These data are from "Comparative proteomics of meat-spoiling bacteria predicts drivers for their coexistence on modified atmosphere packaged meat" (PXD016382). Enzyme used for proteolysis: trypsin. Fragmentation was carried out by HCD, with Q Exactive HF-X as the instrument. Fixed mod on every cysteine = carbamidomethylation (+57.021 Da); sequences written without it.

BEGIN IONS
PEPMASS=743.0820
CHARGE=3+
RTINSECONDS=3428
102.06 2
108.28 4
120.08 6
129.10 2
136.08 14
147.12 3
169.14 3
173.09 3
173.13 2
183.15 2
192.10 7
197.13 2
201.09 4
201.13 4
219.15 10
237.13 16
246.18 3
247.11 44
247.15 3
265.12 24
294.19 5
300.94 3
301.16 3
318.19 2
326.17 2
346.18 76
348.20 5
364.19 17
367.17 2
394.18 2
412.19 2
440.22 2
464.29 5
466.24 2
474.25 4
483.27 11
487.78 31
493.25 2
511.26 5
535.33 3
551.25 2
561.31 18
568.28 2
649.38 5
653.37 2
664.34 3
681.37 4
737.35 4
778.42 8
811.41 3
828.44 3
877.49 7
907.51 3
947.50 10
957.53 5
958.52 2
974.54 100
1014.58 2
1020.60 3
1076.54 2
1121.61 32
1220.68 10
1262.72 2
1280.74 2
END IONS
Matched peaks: 147.12 -> y1, 246.18 -> y2, 737.35 -> y6, 947.50 -> y8, 474.25 -> y8^2+, 1076.54 -> y9, 957.53 -> y17^2+, 201.09 -> b2, 1280.74 -> b12, 129.10 -> y1-H2O, 653.37 -> b6-NH3, 907.51 -> b9-H2O, 1020.60 -> b10-H2O, 1262.72 -> b12-H2O, 102.06 -> a1, 173.09 -> a2, 120.08 -> immonium F
Top candidate: EAITVRPGTLLEPINFDDVK
Reliability: probable, 90%
Runners-up: n/a
Modifications: none
Chemical formula: C100H163N25O32
Calculated monoisotopic mass: 2226.1896 Da
Matched intensity: 11%
Cleavages seen: 7 of 19
Precursor neutral mass: 2226.224 Da
Stretches of unproven order: E1-A2, T4-L11, P13-I14, N15-D18
Apparently also in the isolation window: YTVFPVENAGIFK (2+), giving 265.12 -> b2, 294.19 -> y2, 364.19 -> b3, 464.29 -> y4, 511.26 -> b4, 535.33 -> y5, 649.38 -> y6, 778.42 -> y7, 877.49 -> y8, 974.54 -> y9, 1121.61 -> y10, 1220.68 -> y11